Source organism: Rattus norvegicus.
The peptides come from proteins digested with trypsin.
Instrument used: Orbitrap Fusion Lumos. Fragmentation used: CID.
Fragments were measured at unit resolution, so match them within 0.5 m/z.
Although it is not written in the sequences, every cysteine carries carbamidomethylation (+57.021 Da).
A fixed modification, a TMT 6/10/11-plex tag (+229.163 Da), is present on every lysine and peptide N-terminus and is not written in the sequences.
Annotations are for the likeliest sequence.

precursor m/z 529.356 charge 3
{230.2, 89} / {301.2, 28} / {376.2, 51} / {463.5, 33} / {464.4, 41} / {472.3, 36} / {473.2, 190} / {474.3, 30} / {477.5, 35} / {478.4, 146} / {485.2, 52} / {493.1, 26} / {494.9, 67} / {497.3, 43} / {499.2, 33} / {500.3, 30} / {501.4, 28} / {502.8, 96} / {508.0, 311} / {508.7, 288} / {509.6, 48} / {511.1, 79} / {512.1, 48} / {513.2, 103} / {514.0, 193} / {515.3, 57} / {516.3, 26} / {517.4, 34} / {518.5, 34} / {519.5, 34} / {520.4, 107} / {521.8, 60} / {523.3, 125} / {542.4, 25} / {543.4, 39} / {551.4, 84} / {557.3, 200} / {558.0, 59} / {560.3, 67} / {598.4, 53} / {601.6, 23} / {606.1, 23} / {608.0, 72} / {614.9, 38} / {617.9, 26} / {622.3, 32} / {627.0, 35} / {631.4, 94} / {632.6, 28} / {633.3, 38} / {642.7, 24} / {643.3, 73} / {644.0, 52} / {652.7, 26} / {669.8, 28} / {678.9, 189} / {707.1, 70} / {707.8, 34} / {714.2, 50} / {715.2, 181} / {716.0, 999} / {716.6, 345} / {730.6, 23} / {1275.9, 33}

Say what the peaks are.
376.2: y1
473.2: y2
560.3: y3
631.4: y4
494.9: y5(2+)
551.4: y6(2+)
608.0: y7(2+)
643.3: y8(2+)
301.2: b1
485.2: b3
598.4: b4
478.4: b5(2+)
514.0: b6(2+)
557.3: b7(2+)
606.1: b8(2+)
523.3: precursor-18(3+)
474.3: y2+i

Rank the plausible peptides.
AALLKASPK
Chance of being right: 0.99

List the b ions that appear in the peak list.
b1, b3, b4, b5, b6, b7 and b8.